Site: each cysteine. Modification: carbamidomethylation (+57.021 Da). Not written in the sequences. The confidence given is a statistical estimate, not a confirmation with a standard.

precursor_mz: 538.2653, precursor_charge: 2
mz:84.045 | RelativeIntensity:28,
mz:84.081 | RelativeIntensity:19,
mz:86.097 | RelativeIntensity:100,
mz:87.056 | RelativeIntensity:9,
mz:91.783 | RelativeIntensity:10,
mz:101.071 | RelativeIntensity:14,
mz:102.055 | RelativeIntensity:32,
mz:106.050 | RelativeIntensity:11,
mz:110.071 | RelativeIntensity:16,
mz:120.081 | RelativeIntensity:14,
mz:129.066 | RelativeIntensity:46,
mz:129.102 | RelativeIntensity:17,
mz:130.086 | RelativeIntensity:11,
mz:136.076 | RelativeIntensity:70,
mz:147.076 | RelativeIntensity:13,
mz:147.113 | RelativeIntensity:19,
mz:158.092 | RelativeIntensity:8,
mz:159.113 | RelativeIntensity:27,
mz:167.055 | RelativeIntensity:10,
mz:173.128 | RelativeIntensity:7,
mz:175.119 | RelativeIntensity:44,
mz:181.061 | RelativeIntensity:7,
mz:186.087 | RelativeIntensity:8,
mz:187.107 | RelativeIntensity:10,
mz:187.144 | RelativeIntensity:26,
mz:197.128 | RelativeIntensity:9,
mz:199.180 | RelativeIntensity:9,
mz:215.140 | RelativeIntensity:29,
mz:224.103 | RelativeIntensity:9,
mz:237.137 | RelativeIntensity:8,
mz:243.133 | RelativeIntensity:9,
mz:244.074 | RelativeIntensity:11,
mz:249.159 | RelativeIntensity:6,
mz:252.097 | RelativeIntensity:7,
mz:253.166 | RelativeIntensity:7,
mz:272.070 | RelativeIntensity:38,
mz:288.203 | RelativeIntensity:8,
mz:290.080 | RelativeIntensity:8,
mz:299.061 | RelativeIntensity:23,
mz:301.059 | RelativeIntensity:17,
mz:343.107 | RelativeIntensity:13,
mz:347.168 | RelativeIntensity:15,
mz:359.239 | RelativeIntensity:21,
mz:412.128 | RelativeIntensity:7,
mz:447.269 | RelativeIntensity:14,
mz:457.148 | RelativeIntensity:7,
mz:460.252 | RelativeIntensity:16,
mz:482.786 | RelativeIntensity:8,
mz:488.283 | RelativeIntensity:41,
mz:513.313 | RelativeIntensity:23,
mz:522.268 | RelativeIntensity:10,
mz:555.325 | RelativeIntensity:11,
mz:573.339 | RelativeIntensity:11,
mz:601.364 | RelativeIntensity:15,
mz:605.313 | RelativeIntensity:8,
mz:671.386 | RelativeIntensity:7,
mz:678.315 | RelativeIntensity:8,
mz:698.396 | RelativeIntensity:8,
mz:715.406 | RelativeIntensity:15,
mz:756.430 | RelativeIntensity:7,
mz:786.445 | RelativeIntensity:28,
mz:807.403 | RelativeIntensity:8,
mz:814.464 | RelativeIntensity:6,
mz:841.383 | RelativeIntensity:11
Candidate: ECANIEALR
Estimated confidence: 99%
Calculated mass: 1074.5128 Da; Precursor error: +3.0 ppm; Matched intensity: 38%; From protein: 5,6-dihydroxyindole-2-carboxylic acid oxidase (Tyrp1, P07147); Protein's organism: Mus musculus; Observed mass: 1074.516 Da
Peak assignments: 175.119 (y1), 288.203 (y2), 359.239 (y3), 488.283 (y4), 601.364 (y5), 715.406 (y6), 786.445 (y7), 290.080 (b2), 158.092 (y1-NH3), 272.070 (b2-H2O), 343.107 (b3-H2O), 457.148 (b4-H2O), 102.055 (a1), 84.045 (immonium E-H2O), 86.097 (immonium L/I), 87.056 (immonium N)

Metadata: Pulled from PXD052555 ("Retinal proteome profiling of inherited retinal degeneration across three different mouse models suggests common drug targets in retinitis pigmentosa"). The sample material stems from Mus musculus. Digestion protease: trypsin. Spectra from Q Exactive, fragmentation method HCD.